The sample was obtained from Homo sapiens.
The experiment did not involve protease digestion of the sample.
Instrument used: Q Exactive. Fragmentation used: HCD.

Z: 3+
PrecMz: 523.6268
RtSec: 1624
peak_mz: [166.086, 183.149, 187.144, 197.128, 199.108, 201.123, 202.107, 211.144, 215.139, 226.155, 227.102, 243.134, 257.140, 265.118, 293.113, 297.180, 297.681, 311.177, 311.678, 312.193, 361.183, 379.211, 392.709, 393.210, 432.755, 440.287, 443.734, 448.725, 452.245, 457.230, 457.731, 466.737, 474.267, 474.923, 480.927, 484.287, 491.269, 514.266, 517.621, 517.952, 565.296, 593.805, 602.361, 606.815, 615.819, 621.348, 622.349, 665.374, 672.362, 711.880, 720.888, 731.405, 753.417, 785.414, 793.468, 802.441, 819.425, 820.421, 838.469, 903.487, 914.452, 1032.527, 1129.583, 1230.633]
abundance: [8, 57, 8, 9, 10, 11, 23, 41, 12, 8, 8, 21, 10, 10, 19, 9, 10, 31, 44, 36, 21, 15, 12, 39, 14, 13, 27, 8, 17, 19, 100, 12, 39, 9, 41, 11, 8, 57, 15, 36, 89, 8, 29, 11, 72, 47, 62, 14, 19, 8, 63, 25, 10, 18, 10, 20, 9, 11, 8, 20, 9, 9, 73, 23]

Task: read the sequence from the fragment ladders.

Precursor neutral mass is 1567.859 Da (m/z 523.6268, charge state 3+).

y ladder as read from the C-terminus, with water plus a proton (19.018) as the base:
y(n) 361.183: +342.165 = a gap (could be R + W, in either order)
y(n) 474.267: +113.084 = L/I
y(n) 602.361: +128.094 = K
y(n) 731.405: +129.044 = E
y(n) 802.441: +71.036 = A
y(n) 903.487: +101.046 = T
y(n) 1032.527: +129.040 = E
y(n) 1129.583: +97.056 = P
y(n) 1230.633: +101.050 = T
Intact peptide (MH+) less the final y ion: 338.23 = a gap that this step does not resolve

In the b series, reading runs from the N-terminus and begins at a proton (1.007):
b2 226.155: +225.148 = a gap (could be K + P, in either order)
b4 440.287: +214.132 = a gap (could be L/I + T, in either order)
b(n) 838.469: +398.182 = a gap that this step does not resolve

The complement of y 1230.633 lies 113.09 from b 226.155: L/I

That gives [225.148 Da]LTPETAEKL[342.165 Da]; these steps do not settle the rest. Any L could be I.

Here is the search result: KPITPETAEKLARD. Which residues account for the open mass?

Gap 225.148 -> KP (225.148)
Gap 342.165 -> ARD (342.165)
Peptide mass: 1567.857 Da (calculated).

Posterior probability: 0.99
Annotation: 565.296 is y(10)^2, 1129.583 is y(10), 615.819 is y(11)^2, 720.888 is y(13)^2, 183.149 is int. PI-CO, 480.927 is y(13)^3, 211.144 is int. PI, 393.210 is y(7)-NH3^2, 474.267 is y(4), 517.952 is p-NH3^3, 312.193 is int. PIT, 602.361 is y(5), 443.734 is y(8)-NH3^2, 731.405 is y(6), 1230.633 is y(11), 361.183 is y(3), 903.487 is y(8), 802.441 is y(7), 672.362 is y(12)^2, 785.414 is y(7)-NH3, 452.245 is y(8)^2, 517.621 is p-H2O^3, 440.287 is b(4), 215.139 is int. IT, 606.815 is y(11)-H2O^2, 199.108 is int. TP, 197.128 is int. IT-H2O, 1032.527 is y(9), 838.469 is b(8), 226.155 is b(2), 711.880 is y(13)-H2O^2, 187.144 is int. IT-CO, 227.102 is int. PE